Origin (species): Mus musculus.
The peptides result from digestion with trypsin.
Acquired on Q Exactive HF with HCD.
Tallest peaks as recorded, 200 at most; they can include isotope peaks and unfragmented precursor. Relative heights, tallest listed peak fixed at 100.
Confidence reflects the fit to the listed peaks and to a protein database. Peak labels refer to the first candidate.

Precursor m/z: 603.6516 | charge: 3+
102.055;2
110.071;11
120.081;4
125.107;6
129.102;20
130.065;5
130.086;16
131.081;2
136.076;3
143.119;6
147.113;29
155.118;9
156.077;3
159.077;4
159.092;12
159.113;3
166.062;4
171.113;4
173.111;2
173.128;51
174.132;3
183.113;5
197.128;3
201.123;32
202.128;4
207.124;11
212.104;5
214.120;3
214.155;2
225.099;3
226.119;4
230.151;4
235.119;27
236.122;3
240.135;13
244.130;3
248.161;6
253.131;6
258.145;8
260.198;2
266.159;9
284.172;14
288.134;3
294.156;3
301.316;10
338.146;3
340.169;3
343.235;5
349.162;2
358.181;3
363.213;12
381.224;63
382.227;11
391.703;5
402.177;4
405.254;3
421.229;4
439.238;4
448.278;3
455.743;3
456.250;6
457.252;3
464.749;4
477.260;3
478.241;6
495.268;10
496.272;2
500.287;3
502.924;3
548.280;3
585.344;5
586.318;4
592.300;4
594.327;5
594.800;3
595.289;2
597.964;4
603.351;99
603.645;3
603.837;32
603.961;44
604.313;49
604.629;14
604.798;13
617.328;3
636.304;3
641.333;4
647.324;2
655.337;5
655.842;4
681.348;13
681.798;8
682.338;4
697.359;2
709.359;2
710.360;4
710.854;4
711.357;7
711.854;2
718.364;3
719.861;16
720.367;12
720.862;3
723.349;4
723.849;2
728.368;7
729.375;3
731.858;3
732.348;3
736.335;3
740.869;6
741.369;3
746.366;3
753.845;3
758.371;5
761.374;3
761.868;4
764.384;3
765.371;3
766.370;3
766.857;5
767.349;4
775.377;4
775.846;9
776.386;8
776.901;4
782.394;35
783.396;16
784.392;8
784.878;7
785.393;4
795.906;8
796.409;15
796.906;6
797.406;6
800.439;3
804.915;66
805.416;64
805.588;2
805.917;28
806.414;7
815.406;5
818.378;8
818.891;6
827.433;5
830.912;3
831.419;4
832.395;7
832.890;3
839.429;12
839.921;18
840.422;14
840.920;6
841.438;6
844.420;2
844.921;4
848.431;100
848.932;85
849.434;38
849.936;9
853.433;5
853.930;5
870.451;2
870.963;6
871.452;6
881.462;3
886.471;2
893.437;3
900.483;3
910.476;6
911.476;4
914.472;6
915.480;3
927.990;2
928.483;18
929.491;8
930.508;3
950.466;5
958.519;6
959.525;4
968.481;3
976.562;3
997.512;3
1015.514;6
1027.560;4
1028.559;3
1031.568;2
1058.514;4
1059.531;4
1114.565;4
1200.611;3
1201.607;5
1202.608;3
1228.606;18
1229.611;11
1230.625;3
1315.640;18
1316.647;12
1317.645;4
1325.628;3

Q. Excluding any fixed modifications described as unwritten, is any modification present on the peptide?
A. No, nothing to report.

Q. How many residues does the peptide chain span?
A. A total of 16 residues.

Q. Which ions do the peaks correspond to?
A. 848.431: y(15)²⁺ | 848.932: y(15)²⁺ M+1 | 804.915: y(14)²⁺ | 805.416: y(14)²⁺ M+1 | 381.224: y(3) | 173.128: a(2) | 849.434: y(15)²⁺ M+2 | 782.394: y(6) | 201.123: b(2) | 147.113: y(1) | 805.917: y(14)²⁺ M+2 | 235.119: int(PH) | 129.102: y(1)-H2O | 839.921: y(15)-NH3²⁺ | 928.483: b(9) | 719.861: y(12)²⁺ | 783.396: y(6) M+1 | 130.086: y(1)-NH3 | 796.409: y(14)-NH3²⁺ | 284.172: y(2) | 840.422: y(15)-NH3²⁺ M+1 | 240.135: b(3)-H2O | 681.348: y(5) | 159.092: imm(W) | 363.213: y(3)-H2O | 720.367: y(12)²⁺ M+1 | 839.429: y(15)-H2O²⁺ | 207.124: int(PH-CO) | 110.071: imm(H) | 382.227: y(3) M+1 | 495.268: y(4) | 849.936: y(15)²⁺ M+3 | 266.159: y(2)-H2O | 929.491: b(9) M+1 | 795.906: y(14)-H2O²⁺ | 258.145: b(3) | 784.392: y(6) M+2 | 806.414: y(14)²⁺ M+3 | 711.357: y(12)-NH3²⁺ | 796.906: y(14)-NH3²⁺ M+1 | 478.241: y(4)-NH3 | 840.920: y(15)-NH3²⁺ M+2 | 797.406: y(14)-NH3²⁺ M+2 | 910.476: b(9)-H2O | 143.119: int(GI-CO) | 391.703: y(6)²⁺ | 183.113: b(2)-H2O | 655.337: y(11)²⁺ | 212.104: int(NP) | 202.128: b(2) M+1 | 464.749: b(9)²⁺ | 911.476: b(9)-H2O M+1 | 421.229: b(8)²⁺ | 230.151: a(3) | 785.393: y(6) M+3 | 655.842: y(11)²⁺ M+1 | 171.113: int(GI) | 1027.560: b(10) | 402.177: int(TWN) | 900.483: a(9) | 288.134: int(TW) | 1028.559: b(10) M+1 | 174.132: a(2) M+1 | 236.122: int(PH) M+1 | 455.743: b(9)-H2O²⁺ | 477.260: y(4)-H2O | 764.384: y(6)-H2O | 765.371: y(6)-NH3 | 766.370: y(6)-NH3 M+1 | 881.462: y(7) | 711.854: y(12)-NH3²⁺ M+1 | 349.162: int(NPH) | 496.272: y(4) M+1 | 102.055: imm(E)

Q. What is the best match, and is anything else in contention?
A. LSGIERANSVTWNPHK (0.99)